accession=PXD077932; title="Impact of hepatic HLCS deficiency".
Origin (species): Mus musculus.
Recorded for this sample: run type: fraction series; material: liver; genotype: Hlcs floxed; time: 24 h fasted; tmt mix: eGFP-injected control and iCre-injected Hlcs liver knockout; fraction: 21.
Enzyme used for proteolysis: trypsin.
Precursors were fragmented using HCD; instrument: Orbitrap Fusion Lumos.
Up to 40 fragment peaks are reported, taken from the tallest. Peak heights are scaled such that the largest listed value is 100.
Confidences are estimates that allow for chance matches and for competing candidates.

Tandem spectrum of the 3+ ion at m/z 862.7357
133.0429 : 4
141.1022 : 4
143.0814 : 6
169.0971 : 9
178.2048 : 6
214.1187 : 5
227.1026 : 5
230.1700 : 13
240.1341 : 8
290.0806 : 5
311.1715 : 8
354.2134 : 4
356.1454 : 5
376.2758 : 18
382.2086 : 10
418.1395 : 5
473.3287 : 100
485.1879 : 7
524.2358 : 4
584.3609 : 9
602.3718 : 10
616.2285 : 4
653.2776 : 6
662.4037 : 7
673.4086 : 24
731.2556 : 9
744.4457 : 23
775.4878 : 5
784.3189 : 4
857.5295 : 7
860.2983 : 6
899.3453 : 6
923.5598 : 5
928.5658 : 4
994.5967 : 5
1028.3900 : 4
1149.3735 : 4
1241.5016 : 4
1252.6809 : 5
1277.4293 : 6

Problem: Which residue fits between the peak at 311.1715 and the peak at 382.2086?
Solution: The residue mass of alanine (A) is 71.0371, which matches the gap of 71.0371.

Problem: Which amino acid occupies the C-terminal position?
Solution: Lysine, K.

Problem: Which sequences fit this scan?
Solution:
  AAAPAPEEEMDEC[+57.0215]EQALAAEPK[+229.1629] (very high)

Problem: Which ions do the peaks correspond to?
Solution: immonium C(cam) (133.04), internal AP-CO (141.10), b2 (143.08), internal AP (169.10), b3 (214.12), internal PE (227.10), whole tag (230.17), internal AAP (240.13), internal EC[+57.0215] (290.08), b4 (311.17), a5 (354.21), internal PEE (356.15), y1 (376.28), b5 (382.21), internal C[+57.0215]EQ (418.14), y2 (473.33), internal PEEE (485.19), internal PAPEE (524.24), y3-H2O (584.36), y3 (602.37), internal PEEEM (616.23), internal PAPEEE (653.28), y4 (673.41), internal PEEEMD (731.26), y5 (744.45), y6 (857.53), y7 (928.57), b12 (1241.50)

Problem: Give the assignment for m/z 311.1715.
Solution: The identity of the m/z 311.1715 peak is b4: the first 4 residues (AAAP), charge 1+.

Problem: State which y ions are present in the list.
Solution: y1, y2, y3, y4, y5, y6 and y7.

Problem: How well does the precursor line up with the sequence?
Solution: The m/z calculates to 862.7349, so the error is +0.9 ppm.

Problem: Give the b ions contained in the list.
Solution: b2, b3, b4, b5 and b12.